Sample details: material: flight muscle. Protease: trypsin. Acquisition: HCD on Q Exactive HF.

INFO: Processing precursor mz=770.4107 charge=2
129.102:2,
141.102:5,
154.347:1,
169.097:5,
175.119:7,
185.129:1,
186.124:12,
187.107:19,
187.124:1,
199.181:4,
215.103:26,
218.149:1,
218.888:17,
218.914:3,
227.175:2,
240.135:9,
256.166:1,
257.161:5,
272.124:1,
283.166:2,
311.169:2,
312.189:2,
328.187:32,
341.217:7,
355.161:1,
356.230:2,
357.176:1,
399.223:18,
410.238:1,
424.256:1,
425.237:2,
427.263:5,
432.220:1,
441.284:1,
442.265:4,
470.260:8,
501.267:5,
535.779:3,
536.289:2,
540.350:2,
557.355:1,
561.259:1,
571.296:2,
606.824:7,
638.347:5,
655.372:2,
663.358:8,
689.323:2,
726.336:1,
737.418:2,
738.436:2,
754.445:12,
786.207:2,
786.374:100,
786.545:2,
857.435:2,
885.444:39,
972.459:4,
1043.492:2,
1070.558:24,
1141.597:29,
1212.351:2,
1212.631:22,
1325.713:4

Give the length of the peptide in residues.
13 residues in total.

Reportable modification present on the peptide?
Yes, this peptide has carbamidomethylation on K6.

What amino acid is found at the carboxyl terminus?
R (arginine).

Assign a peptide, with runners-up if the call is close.
DVLAAK(cam)VPQEQER (90%)

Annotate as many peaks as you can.
y1 175.119; int(LA) 185.129; a2 187.107; b2 215.103; int(LAA) 256.166; int(AK(cam)) 257.161; b3 328.187; int(PQE) 355.161; int(AK(cam)V) 356.230; b4 399.223; int(AAK(cam)V) 427.263; y3 432.220; int(LAAK(cam)) 441.284; a5 442.265; b5 470.260; y8^2+ 535.779; y4 561.259; y9^2+ 571.296; y10^2+ 606.824; b6-NH3 638.347; b6 655.372; y11^2+ 663.358; y5 689.323; b7-NH3 737.418; b7 754.445; y6 786.374; y7 885.444; y8 1070.558; y9 1141.597; y10 1212.631; y11 1325.713

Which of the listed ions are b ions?
b2, b3, b4, b5, b6 and b7.